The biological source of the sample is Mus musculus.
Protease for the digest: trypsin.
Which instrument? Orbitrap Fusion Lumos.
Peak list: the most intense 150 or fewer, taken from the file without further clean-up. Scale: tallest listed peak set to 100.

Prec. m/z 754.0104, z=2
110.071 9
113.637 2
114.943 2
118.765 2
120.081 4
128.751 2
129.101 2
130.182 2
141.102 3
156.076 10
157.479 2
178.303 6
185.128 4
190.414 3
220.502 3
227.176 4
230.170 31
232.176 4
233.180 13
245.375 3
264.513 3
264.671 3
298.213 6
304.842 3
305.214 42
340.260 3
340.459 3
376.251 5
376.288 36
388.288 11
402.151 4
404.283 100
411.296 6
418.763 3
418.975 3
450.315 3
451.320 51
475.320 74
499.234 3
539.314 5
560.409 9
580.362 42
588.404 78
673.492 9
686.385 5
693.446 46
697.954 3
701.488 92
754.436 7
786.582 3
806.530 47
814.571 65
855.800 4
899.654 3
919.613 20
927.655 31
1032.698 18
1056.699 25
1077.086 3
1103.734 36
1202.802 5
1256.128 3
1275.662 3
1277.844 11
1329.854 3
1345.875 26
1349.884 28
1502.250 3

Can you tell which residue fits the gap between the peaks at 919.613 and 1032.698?
The interval measures 113.085 and matches leucine or isoleucine (L/I), residue mass 113.084.

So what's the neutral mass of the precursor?
It comes to 1506.006 Da, via (m/z − 1.00728) × 2.

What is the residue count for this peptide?
Its length is 8 residues.

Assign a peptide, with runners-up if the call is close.
[+304.2071]-VALLLLEK[+304.2071] (high)

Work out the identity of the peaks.
404.283 is b1, 701.488 is b4, 588.404 is b3, 475.320 is b2, 814.571 is b5, 451.320 is y1, 806.530 is y4, 693.446 is y3, 305.214 is cleaved tag, 580.362 is y2, 376.288 is a1, 1103.734 is y7, 927.655 is b6, 1056.699 is b7, 919.613 is y5, 1032.698 is y6, 560.409 is a3, 673.492 is a4, 411.296 is int(ALLL), 298.213 is int(ALL), 227.176 is int(LL), 185.128 is int(AL), 340.260 is int(LLL), 899.654 is a6, 786.582 is a5

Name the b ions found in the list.
b1, b2, b3, b4, b5, b6 and b7.

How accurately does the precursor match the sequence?
The error is +1.4 ppm relative to the theoretical m/z of 754.0094.

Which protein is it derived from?
Mitochondrial inner membrane m-AAA protease component AFG3L2 (Afg3l2, Q8JZQ2), residues 725 to 732 (shared; other genes: 1).